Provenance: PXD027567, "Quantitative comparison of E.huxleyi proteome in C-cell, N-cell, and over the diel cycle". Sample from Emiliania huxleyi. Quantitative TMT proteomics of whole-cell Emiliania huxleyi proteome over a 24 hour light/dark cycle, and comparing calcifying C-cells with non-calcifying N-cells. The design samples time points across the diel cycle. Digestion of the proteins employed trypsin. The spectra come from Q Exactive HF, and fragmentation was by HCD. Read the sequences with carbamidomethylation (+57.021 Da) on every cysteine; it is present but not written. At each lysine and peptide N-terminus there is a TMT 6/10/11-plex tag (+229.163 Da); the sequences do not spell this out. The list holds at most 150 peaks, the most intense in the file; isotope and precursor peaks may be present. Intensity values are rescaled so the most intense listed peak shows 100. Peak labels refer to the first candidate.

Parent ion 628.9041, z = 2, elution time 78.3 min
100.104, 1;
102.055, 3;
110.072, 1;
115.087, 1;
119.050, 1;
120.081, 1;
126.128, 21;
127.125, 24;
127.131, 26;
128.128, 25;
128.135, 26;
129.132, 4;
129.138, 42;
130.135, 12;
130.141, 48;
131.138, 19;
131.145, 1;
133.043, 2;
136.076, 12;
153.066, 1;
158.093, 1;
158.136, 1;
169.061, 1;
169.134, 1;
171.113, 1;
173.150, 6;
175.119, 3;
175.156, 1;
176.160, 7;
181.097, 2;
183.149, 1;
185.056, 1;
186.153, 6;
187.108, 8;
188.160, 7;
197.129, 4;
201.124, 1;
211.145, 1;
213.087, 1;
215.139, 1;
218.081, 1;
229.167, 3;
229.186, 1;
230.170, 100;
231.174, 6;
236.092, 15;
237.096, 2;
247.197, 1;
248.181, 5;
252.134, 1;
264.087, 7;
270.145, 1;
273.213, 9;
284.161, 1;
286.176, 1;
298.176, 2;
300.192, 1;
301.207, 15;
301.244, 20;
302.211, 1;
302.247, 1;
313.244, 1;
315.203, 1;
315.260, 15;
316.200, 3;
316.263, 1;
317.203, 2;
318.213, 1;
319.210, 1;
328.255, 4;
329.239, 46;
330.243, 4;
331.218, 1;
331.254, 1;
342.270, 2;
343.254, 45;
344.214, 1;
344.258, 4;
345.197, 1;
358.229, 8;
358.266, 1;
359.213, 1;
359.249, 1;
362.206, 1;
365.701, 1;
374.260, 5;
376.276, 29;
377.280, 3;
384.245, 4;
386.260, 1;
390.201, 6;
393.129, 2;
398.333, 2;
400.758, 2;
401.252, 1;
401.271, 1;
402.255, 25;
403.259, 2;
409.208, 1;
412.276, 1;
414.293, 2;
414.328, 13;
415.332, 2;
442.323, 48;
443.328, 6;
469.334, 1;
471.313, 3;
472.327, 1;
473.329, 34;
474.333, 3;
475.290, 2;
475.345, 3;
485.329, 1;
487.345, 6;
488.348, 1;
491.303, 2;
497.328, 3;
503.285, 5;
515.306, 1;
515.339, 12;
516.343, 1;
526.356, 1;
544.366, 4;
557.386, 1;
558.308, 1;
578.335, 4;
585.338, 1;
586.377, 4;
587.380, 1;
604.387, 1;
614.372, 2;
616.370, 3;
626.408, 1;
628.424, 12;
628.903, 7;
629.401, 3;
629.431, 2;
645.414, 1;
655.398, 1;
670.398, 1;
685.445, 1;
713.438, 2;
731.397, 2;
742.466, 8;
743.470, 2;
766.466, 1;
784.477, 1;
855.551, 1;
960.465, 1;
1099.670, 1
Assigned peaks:
376.276 y1 +K
473.329 y2 +P
544.366 y3 +A
645.414 y4 +T
742.466 y5 +P
855.551 y6 +L
301.207 b1 +A
402.255 b2 +T
515.339 b3 +L
713.438 b5 +PT
784.477 b6 +A
358.266 y1-H2O
359.249 y1-NH3
526.356 y3-H2O
384.245 b2-H2O
497.328 b3-H2O
766.466 b6-H2O
273.213 a1
374.260 a2
487.345 a3
685.445 a5
628.903 precursor(2+)
252.134 int. PTA-H2O
270.145 int. PTA
230.170 cleaved tag
126.128 reporter
127.125 reporter
127.131 reporter
128.128 reporter
128.135 reporter
129.132 reporter
129.138 reporter
130.135 reporter
130.141 reporter
131.138 reporter
131.145 reporter
231.174 cleaved tag 13C
302.211 b1 13C
377.280 y1 13C
403.259 b2 13C
474.333 y2 13C
488.348 a3 13C
516.343 b3 13C
629.401 precursor(2+) 13C
743.470 y5 13C
Candidates, best first:
#1 ATLPTAPK: 99%
Mods: only the fixed ones
Molecular formula: C52[13C]8H103N11[15N]2O15
Precursor error: +2.4 ppm
Bond coverage: 7 of 7
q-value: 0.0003